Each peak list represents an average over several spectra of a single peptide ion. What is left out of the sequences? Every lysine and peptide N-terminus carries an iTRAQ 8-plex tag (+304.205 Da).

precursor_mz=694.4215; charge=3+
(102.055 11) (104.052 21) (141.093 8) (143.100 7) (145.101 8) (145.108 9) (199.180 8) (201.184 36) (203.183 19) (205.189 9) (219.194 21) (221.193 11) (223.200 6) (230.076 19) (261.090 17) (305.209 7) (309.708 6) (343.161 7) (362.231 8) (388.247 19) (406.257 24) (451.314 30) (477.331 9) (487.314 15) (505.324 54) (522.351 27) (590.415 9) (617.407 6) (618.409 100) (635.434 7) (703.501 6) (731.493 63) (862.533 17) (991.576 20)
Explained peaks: 102.06 Imm-E, 104.05 Imm-M, 230.08 internal-NN[Deamidated], 261.09 internal-ME, 305.21 tag ion, 309.71 y3-NH3(2+), 343.16 internal-INN[Deamidated], 406.26 b1, 451.31 y1, 477.33 a2, 487.31 b2-H2O, 505.32 b2, 522.35 y2, 590.42 a3, 618.41 b3, 635.43 y3, 703.50 a4, 731.49 b4, 862.53 b5, 991.58 b6
Peptide matches:
1) TVLIMELINN[Deamidated]IAK | weak
2) TVLIMELIN[Deamidated]NIAK | weak
Taxon: Arabidopsis thaliana

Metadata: Derived from Arabidopsis thaliana. Fragmentation mode: HCD.